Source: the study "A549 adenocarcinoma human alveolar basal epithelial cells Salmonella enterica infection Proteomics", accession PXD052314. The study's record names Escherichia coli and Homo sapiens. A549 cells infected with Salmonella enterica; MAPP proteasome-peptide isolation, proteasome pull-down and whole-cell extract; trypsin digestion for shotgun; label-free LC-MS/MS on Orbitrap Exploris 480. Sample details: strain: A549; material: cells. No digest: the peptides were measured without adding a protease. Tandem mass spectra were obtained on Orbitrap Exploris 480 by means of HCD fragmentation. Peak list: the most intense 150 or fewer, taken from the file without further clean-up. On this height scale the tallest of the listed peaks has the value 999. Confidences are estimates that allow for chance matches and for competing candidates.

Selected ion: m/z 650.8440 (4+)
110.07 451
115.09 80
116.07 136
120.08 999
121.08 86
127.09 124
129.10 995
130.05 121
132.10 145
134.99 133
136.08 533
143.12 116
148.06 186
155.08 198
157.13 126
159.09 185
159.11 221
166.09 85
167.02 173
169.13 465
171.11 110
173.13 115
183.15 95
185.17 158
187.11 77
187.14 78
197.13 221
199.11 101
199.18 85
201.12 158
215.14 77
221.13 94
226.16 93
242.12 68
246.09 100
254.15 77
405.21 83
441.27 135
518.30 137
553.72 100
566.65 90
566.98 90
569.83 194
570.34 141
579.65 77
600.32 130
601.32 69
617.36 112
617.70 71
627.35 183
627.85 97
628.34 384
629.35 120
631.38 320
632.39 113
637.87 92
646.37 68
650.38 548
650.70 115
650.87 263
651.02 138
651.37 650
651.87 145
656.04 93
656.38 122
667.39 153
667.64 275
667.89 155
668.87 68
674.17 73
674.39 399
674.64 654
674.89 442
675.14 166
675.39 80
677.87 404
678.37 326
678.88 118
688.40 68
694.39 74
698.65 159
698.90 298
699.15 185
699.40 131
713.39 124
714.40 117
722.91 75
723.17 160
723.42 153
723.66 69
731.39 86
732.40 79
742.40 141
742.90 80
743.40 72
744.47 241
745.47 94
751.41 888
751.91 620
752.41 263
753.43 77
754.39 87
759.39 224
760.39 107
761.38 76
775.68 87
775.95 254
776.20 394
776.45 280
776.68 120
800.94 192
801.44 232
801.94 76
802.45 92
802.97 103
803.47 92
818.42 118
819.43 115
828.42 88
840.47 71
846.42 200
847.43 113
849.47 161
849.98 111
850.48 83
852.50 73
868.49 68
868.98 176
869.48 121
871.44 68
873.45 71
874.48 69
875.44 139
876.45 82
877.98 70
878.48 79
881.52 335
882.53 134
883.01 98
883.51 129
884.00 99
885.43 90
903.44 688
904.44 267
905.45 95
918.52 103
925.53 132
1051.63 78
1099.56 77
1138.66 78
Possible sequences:
* ALRTGEMSGPVFTDSGIHIILRTE - firm
Theoretical neutral mass: 2599.3428 Da | Precursor error: +1.6 ppm | Intensity explained: 44% | Cleavages seen: 16 of 23 | Observed mass: 2599.347 Da
Matched peaks: 148.06 is y1 +E, 405.21 is y3 +RT, 518.30 is y4 +L, 631.38 is y5 +I, 744.47 is y6 +I, 881.52 is y7 +H, 441.27 is y7^2+, 1051.63 is y9 +GI, 1138.66 is y10 +S, 569.83 is y10^2+, 627.35 is y11^2+ +D, 677.87 is y12^2+ +T, 751.41 is y13^2+ +F, 800.94 is y14^2+ +V, 849.47 is y15^2+ +P, 566.65 is y15^3+, 877.98 is y16^2+ +G, 628.34 is b6, 759.39 is b7 +M, 846.42 is b8 +S, 903.44 is b9 +G, 1099.56 is b11 +PV, 130.05 is y1-18, 668.87 is y12-18^2+, 742.40 is y13-18^2+, 840.47 is y15-18^2+, 868.98 is y16-18^2+, 885.43 is b9-18, 157.13 is a2, 731.39 is a7, 818.42 is a8, 875.44 is a9, 242.12 is int(SGP), 254.15 is int(GPV), 110.07 is Imm-H, 120.08 is Imm-F, 121.08 is Imm-F isotope, 566.98 is y15^3+ isotope, 570.34 is y10^2+ isotope, 627.85 is y11^2+ isotope, 629.35 is b6 isotope, 632.39 is y5 isotope, 678.37 is y12^2+ isotope, 678.88 is y12^2+ 2nd isotope, 732.40 is a7 isotope, 742.90 is y13-18^2+ isotope, 743.40 is y13-18^2+ 2nd isotope, 745.47 is y6 isotope, 751.91 is y13^2+ isotope, 752.41 is y13^2+ 2nd isotope, 760.39 is b7 isotope, 801.44 is y14^2+ isotope, 801.94 is y14^2+ 2nd isotope, 849.98 is y15^2+ isotope, 850.48 is y15^2+ 2nd isotope, 869.48 is y16-18^2+ isotope, 882.53 is y7 isotope, 904.44 is b9 isotope, 905.45 is b9 2nd isotope